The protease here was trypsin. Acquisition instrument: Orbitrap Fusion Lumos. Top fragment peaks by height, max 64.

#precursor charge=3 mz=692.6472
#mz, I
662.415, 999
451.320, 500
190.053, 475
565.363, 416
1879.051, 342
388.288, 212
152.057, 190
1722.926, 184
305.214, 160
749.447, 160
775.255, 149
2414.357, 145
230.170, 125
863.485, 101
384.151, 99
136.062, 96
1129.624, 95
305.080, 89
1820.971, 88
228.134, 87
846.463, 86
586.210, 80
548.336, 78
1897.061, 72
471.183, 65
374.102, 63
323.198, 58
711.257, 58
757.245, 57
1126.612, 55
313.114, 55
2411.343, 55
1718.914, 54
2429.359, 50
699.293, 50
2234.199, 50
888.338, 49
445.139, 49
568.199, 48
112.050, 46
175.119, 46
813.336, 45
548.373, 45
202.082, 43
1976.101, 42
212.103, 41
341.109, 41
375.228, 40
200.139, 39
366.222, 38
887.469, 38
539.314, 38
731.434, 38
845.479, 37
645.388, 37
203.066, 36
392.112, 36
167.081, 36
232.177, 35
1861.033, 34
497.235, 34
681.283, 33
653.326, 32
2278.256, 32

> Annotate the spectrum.
451.320: y(1)+ +K[TMTpro]
565.363: y(2)+ +N
662.415: y(3)+ +P
749.447: y(4)+ +S
375.228: y(4)++
863.485: y(5)+ +N
190.053: b(1)+ +[Acetyl]-M[Oxidation]
305.080: b(2)+ +D
392.112: b(3)+ +S
548.336: y(2)-NH3+
645.388: y(3)-NH3+
323.198: y(3)-NH3++
731.434: y(4)-H2O+
366.222: y(4)-H2O++
845.479: y(5)-H2O+
846.463: y(5)-NH3+
374.102: b(3)-H2O+
445.139: b(4)-H2O+
775.255: b(7)-H3PO4+
888.338: b(8)-H3PO4+
200.139: internal-IN-CO
202.082: internal-NS
203.066: internal-DS
212.103: internal-PN
228.134: internal-IN
305.214: tag ion

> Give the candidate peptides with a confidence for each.
[Acetyl]-M[Oxidation]DSAS[Phospho]QDINLNSPNK[TMTpro], probability 90% or [Acetyl]-M[Oxidation]DS[Phospho]ASQDINLNSPNK[TMTpro], probability 10%
The doubt is over which residue is modified.

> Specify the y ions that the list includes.
y1, y2, y3, y4 and y5.

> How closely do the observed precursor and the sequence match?
The deviation from the calculated m/z of 692.6474 is -0.3 ppm.

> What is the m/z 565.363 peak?
m/z 565.363: y(2)+, the last 2 residues (NK), charge 1+.